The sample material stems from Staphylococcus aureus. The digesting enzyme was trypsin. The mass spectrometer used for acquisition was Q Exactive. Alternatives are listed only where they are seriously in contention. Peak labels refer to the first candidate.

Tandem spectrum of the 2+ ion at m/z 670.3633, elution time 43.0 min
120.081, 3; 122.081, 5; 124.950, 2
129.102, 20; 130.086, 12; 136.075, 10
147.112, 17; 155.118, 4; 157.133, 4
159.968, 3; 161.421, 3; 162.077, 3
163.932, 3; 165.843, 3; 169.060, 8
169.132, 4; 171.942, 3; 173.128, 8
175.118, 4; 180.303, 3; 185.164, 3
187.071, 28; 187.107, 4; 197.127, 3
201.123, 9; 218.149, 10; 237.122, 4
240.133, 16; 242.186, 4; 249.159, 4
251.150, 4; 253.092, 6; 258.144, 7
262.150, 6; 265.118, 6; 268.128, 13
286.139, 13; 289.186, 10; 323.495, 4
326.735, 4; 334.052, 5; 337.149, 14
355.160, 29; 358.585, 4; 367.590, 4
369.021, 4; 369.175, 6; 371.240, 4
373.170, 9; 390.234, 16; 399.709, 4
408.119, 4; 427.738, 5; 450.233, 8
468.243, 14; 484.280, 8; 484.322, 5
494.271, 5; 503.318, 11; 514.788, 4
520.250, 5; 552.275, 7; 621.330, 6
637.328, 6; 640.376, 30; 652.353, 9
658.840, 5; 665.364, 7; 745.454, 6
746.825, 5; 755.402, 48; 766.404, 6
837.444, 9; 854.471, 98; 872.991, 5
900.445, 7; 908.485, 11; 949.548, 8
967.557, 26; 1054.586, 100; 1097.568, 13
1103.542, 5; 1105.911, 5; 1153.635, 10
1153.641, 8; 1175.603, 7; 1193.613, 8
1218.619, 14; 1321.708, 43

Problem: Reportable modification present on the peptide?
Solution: No reportable modification.

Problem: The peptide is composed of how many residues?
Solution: Its length is 13 residues.

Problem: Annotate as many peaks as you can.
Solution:
* 1054.586 = y10
* 854.471 = y8
* 755.402 = y7
* 640.376 = y6
* 355.160 = b4-H2O
* 187.071 = b2
* 967.557 = y9
* 129.102 = y1-H2O
* 147.112 = y1
* 390.234 = y4
* 468.243 = b5-H2O
* 286.139 = b3
* 268.128 = b3-H2O
* 130.086 = y1-NH3
* 503.318 = y5
* 218.149 = y2
* 289.186 = y3
* 373.170 = b4
* 837.444 = y8-NH3
* 201.123 = y2-NH3
* 949.548 = y9-H2O
* 169.060 = b2-H2O
* 484.280 = y9++
* 1193.613 = b12
* 258.144 = a3
* 1175.603 = b12-H2O
* 253.092 = internal DH
* 427.738 = y8++
* 187.107 = internal VS
* 251.150 = internal HL

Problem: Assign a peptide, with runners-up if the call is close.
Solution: EGVSIVDHLTAAK, almost certain, 99%